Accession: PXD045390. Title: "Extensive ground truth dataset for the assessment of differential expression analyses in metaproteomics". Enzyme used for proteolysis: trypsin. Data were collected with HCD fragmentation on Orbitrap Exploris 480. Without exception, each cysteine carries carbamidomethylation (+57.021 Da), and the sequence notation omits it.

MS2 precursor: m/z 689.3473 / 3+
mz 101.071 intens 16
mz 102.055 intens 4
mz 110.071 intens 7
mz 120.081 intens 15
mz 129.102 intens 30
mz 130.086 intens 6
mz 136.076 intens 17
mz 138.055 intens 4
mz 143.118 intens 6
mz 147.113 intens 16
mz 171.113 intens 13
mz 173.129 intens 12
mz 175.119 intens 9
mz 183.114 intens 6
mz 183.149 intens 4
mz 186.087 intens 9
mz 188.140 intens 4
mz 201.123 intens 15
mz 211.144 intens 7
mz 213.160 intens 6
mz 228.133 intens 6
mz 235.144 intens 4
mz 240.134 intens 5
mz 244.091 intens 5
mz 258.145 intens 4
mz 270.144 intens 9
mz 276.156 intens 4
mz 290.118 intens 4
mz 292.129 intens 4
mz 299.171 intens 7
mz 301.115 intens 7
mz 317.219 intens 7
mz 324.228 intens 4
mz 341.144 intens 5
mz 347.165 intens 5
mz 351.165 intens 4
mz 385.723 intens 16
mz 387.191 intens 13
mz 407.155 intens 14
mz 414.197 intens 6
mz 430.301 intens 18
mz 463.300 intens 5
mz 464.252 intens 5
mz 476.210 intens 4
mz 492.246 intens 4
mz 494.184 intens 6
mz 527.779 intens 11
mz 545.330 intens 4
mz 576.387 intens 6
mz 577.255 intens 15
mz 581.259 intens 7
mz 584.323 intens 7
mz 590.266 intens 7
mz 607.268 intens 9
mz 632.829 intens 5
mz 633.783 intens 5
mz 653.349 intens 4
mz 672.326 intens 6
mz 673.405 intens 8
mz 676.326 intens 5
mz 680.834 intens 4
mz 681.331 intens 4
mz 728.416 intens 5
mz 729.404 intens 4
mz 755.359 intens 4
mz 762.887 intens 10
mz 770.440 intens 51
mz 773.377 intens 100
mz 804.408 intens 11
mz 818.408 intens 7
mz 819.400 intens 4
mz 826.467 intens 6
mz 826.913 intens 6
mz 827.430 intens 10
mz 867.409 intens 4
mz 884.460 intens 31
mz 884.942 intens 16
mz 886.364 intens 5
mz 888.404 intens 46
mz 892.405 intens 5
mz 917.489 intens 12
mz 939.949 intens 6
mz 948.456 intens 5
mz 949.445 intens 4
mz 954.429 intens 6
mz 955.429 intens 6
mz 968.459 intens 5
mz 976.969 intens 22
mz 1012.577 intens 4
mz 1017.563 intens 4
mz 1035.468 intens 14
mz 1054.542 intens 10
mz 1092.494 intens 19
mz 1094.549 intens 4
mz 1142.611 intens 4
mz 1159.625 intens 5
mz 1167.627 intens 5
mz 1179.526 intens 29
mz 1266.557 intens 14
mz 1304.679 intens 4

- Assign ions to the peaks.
    147.113 y1
  317.219 y3
  430.301 y4
  545.330 y5
  770.440 y8
  385.723 y8²⁺
  1012.577 y10
  1304.679 y12
  762.887 y14²⁺
  826.913 y15²⁺
  948.456 y17²⁺
  976.969 y18²⁺
  171.113 b2
  299.171 b3
  414.197 b4
  129.102 y1-H2O
  130.086 y1-NH3
  818.408 y15-NH3²⁺
  939.949 y17-NH3²⁺
  968.459 y18-NH3²⁺
  143.118 a2
  244.091 int. GAD
  301.115 int. GQD
  341.144 int. PGAD
  101.071 Imm-Q
  102.055 Imm-E
  136.076 Imm-Y

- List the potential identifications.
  {"LGQDQGYYEKNPGADIGIK": "99%"}
Looks chimeric with: LSSGFDPVTEGDR [z=2] - y1 175.119, b2 201.123, y3 347.165, y4 476.210, b5 492.246, y5 577.255, b6 607.268, y6 676.326, y7 773.377, y8 888.404, y9 1035.468, y10 1092.494, y11 1179.526, y12 1266.557